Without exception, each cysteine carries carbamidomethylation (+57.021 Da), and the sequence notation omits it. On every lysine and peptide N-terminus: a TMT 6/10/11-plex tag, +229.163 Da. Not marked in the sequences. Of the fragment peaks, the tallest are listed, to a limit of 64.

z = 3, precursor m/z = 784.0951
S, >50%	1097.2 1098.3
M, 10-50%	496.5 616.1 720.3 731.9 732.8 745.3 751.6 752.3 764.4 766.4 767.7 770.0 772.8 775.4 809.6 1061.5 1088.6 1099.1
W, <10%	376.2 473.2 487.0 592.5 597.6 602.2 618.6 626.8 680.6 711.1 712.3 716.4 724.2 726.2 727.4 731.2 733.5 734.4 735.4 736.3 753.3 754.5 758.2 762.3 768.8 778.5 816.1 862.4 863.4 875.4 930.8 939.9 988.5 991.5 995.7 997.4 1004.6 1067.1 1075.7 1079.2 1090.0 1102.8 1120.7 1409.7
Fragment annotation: 376.2 [y1], 473.2 [b2], 487.0 [b6^2+], 496.5 [y4^2+], 602.2 [b3], 616.1 [b8^2+], 680.6 [b9^2+], 716.4 [y2-NH3], 733.5 [y2], 745.3 [b10^2+], 767.7 [y8^2+], 809.6 [b11^2+], 862.4 [y3], 875.4 [y10^2+], 991.5 [y4], 1120.7 [y5]
Rank 1: NEETLREEEEEKK (prob. 99%)
PTMs: only the fixed ones; Formula: C91[13C]12H171N22[15N]3O36; Mass error: +0.1 ppm; Explained intensity: 17%; Backbone bonds with an ion: 9 of 12; Protein: Small ribosomal subunit protein mS25 (MRPS25, P82663); Protein's organism: Homo sapiens; Residues the ladder does not order: N1-E2, T4-L5

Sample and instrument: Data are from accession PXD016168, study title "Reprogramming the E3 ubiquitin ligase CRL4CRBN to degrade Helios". Species: Homo sapiens. Experimental condition: run type: fraction series; strain: Jurkat; material: cells; health: T-cell acute lymphoblastic leukemia cell line; time: 4 hours; tmt channels: vehicle (DMSO) x3, ALV1 1 µM, ALV2 1 µM; fraction: 1. Digestion protease: trypsin. Mass spectrometer Orbitrap Fusion Lumos, fragmentation CID. Fragment tolerance: 0.5 m/z.